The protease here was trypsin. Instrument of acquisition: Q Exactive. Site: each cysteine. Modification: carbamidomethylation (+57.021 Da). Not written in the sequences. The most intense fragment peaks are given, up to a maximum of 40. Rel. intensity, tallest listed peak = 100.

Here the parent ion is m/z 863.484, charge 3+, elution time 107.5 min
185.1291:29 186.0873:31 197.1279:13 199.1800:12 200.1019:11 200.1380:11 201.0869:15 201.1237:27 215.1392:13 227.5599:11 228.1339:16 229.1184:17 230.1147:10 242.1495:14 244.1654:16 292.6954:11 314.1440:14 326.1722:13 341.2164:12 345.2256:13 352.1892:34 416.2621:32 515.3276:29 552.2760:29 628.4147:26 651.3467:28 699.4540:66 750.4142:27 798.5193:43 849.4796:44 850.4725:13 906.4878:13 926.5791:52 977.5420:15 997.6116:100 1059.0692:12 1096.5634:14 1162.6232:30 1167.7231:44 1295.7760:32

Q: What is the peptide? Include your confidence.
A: ATEHIVVVGAGQMGAGIAQVALVAGLR
P(correct): 99%
Lower-ranked matches: -

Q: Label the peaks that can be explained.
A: 345.2256 = y3, 416.2621 = y4, 515.3276 = y5, 628.4147 = y6, 699.4540 = y7, 798.5193 = y8, 926.5791 = y9, 997.6116 = y10, 1167.7231 = y12, 1295.7760 = y14, 552.2760 = b5, 651.3467 = b6, 326.1722 = b6 2+, 750.4142 = b7, 849.4796 = b8, 977.5420 = b10, 1162.6232 = b12, 185.1291 = int IA, 186.0873 = int GQ, 200.1019 = int AQ, 200.1380 = int QV-CO, 228.1339 = int QV, 242.1495 = int AGI, 314.1440 = int GAGQ, 341.2164 = int LVAG

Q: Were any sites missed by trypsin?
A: None.

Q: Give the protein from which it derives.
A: 3-hydroxybutyryl-CoA dehydrogenase (mmgB, Q1D5U1), residues 2 to 28.

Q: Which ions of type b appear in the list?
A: b5, b6, b7, b8, b10 and b12.

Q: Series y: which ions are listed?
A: y3, y4, y5, y6, y7, y8, y9, y10, y12 and y14.